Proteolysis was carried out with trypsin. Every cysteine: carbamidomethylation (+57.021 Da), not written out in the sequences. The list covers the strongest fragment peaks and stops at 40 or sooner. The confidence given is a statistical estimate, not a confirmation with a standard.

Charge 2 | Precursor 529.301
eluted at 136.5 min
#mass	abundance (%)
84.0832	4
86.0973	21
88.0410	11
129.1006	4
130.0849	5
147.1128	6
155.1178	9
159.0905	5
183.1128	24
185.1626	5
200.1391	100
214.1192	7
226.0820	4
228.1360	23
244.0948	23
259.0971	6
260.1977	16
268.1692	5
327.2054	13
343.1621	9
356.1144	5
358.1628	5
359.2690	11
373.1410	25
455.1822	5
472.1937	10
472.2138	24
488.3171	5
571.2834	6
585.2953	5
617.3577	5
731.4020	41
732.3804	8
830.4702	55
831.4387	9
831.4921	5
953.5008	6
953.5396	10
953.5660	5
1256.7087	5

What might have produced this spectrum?
NLVNEEVLK
P(correct): 0.99

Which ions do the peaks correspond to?
  147.1128 y1
  260.1977 y2
  359.2690 y3
  488.3171 y4
  617.3577 y5
  731.4020 y6
  830.4702 y7
  228.1360 b2
  327.2054 b3
  129.1006 y1-H2O
  130.0849 y1-NH3
  200.1391 a2
  214.1192 VN internal
  226.0820 NE-H2O internal
  244.0948 NE internal
  259.0971 EE internal
  343.1621 VNE internal
  358.1628 EEV internal
  373.1410 NEE internal
  472.2138 VNEE internal
  84.0832 imm(K-NH3)
  86.0973 imm(L/I)